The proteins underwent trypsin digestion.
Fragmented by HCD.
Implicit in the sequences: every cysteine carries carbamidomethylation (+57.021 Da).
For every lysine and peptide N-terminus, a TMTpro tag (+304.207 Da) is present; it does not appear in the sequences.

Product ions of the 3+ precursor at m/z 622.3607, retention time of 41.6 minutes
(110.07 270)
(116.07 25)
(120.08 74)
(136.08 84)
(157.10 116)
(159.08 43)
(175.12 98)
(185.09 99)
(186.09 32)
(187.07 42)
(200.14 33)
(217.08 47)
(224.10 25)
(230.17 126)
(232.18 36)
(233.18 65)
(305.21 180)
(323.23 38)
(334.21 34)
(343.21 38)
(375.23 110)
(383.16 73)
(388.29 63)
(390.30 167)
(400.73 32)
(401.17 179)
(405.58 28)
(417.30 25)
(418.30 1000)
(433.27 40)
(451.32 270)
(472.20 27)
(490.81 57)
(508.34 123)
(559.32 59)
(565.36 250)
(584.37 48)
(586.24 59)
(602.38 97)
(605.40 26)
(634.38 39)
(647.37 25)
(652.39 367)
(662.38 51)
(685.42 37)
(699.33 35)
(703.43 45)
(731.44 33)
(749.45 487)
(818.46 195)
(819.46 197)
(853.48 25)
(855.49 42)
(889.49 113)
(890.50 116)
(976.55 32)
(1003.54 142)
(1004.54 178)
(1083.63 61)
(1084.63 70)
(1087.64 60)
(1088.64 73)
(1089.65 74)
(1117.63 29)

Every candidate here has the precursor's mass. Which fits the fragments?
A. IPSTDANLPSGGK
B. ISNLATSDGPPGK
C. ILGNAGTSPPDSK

Option A, IPSTDANLPSGGK. b and y ions matched to peaks: 12 for A, 4 for B and 2 for C.

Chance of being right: 0.99
Explained peaks:
451.32 → y1
508.34 → y2
565.36 → y3
652.39 → y4
749.45 → y5
375.23 → y5^2+
418.30 → b1
602.38 → b3
703.43 → b4
818.46 → b5
889.49 → b6
1003.54 → b7
634.38 → y4-H2O
731.44 → y5-H2O
584.37 → b3-H2O
685.42 → b4-H2O
390.30 → a1
157.10 → internal PS-CO
159.08 → internal DA-CO
185.09 → internal PS
186.09 → internal AN
187.07 → internal DA
217.08 → internal TD
401.17 → internal PSTD
472.20 → internal PSTDA
586.24 → internal PSTDAN
305.21 → whole tag
819.46 → b5 M+1
890.50 → b6 M+1
1004.54 → b7 M+1